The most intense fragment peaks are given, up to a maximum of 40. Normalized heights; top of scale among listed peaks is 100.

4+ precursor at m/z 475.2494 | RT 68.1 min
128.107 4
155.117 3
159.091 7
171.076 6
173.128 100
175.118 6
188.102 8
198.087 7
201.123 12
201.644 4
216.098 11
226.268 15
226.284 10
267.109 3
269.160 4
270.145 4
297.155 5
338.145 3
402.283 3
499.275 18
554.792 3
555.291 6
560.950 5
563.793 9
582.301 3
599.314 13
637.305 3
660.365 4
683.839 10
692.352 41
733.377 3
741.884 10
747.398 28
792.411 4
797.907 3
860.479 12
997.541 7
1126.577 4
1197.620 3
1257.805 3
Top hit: SLNTVWAEHLSEEVKR [very strong]
Mods: none
Elemental formula: C83H132N24O27
Mass error: -0.5 ppm
Explained intensity: 83%
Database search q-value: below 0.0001
Neutral mass: 1896.968 Da
Residues whose order the peaks leave open: S1-L2, V14-K15
Ions assigned:
  159.091 W immonium
  173.128 a2
  175.118 y1
  188.102 internal NT-28
  198.087 internal NT-18
  201.123 b2
  201.644 y3^2
  216.098 internal NT
  267.109 internal EH
  297.155 b3-18
  338.145 internal AEH
  402.283 y3
  499.275 y8^2
  554.792 y9-18^2
  563.793 y9^2
  599.314 y10^2
  660.365 y5
  683.839 y11-17^2
  692.352 y11^2
  733.377 y12-17^2
  741.884 y12^2
  747.398 y6
  792.411 y13^2
  860.479 y7
  997.541 y8
  1126.577 y9
  1197.620 y10

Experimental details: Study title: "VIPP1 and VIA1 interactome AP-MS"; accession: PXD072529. Species in the dataset: Synechocystis sp. PCC 6803 and Chlamydomonas reinhardtii. The sample: extract: co-immunoprecipitation eluate, in-gel trypsin digest. Protease for the digest: trypsin. The technique used to fragment the peptides was HCD.